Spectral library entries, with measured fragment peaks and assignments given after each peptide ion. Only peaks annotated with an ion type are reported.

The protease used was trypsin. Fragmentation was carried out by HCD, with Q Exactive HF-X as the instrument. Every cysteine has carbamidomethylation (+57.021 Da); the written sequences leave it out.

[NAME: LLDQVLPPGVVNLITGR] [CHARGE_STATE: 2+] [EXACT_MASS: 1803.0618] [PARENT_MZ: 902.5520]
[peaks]
199.1833, 4% <a2>; 200.1417, 1% <int(QV-CO)>; 213.1624, 3% <int(VL)>; 227.1790, 6% <b2>
228.1375, 3% <int(QV)>; 229.1217, 1% <int(LD)>; 244.0967, 7% <int(DQ)>; 324.1948, 2% <b3-H2O>
333.1938, 3% <y3>; 341.2253, 3% <int(QVL)>; 342.2052, 5% <b3>; 343.1659, 10% <int(DQV)>
357.1819, 7% <int(LDQ)>; 442.2724, 1% <a4>; 446.2803, 1% <y4>; 456.2509, 16% <int(LDQV)>
470.2669, 9% <b4>; 513.3105, 1% <y10(2+)>; 541.3414, 10% <a5>; 551.3253, 2% <b5-H2O>
552.3113, 7% <b5-NH3>; 561.8429, 25% <y11(2+)>; 569.3376, 25% <b5>; 654.4229, 3% <a6>
664.4109, 3% <b6-H2O>; 665.4014, 2% <b6-NH3>; 673.4062, 2% <y6>; 682.4226, 8% <b6>
772.4776, 2% <y7>; 928.5717, 2% <y9>; 1025.6262, 7% <y10>; 1104.6663, 2% <y11-H2O>
1105.6569, 3% <y11-NH3>; 1122.6782, 100% <y11>; 1235.7639, 19% <y12>; 1334.8300, 2% <y13>
Conf.: 0.99

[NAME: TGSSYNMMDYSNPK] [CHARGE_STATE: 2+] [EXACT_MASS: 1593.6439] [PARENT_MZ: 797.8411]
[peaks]
129.1043, 15% <y1-H2O>; 131.0834, 14% <a2>; 136.0778, 93% <immonium Y>; 147.1153, 15% <y1>
159.0785, 45% <b2>; 223.1114, 11% <int(SY-CO)>; 226.1590, 12% <y2-H2O>; 228.1012, 22% <b3-H2O>
244.1700, 72% <y2>; 246.1129, 23% <b3>; 251.1058, 11% <int(SY)>; 315.1346, 31% <b4-H2O>
341.1886, 13% <y3-NH3>; 358.2139, 28% <y3>; 445.2473, 27% <y4>; 478.2010, 14% <b5-H2O>
593.2288, 16% <b6-NH3>; 608.3090, 39% <y5>; 723.3426, 56% <y6>; 854.3835, 100% <y7>
985.4261, 64% <y8>; 1099.4697, 86% <y9>; 1262.5414, 33% <y10>; 1349.5651, 18% <y11>
Conf.: 0.99

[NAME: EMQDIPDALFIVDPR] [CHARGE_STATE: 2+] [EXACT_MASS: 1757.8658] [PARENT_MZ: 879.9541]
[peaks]
101.0728, 6% <immonium Q>; 175.1217, 3% <y1>; 185.1674, 4% <int(IV-CO)>; 201.1263, 2% <int(DI-CO)>
213.1628, 2% <int(IV)>; 229.1220, 2% <int(DI)>; 233.0989, 4% <a2>; 243.0835, 7% <b2-H2O>
244.0964, 19% <int(QD)>; 260.1101, 4% <int(MQ)>; 261.0941, 3% <b2>; 272.1756, 100% <y2>
284.1284, 2% <int(PDA)>; 312.1594, 2% <int(VDP)>; 357.1819, 4% <int(QDI)>; 371.1436, 16% <b3-H2O>
375.1386, 4% <int(MQD)>; 387.2045, 2% <y3>; 389.1537, 3% <b3>; 397.2154, 2% <int(IPDA)>
486.1700, 27% <b4-H2O>; 488.2278, 2% <int(MQDI)>; 504.1831, 20% <b4>; 544.2847, 2% <int(PDALF)>
589.2734, 7% <a5>; 599.2580, 2% <b5-H2O>; 599.3605, 4% <y5>; 617.2697, 5% <b5>
657.3716, 2% <int(PDALFI)>; 746.4310, 4% <y6>; 859.5201, 2% <y7>; 900.3931, 1% <b8>
930.5529, 6% <y8>; 1045.5896, 2% <y9>; 1142.6366, 69% <y10>; 1255.7172, 3% <y11>
1370.7562, 3% <y12>
Conf.: 0.99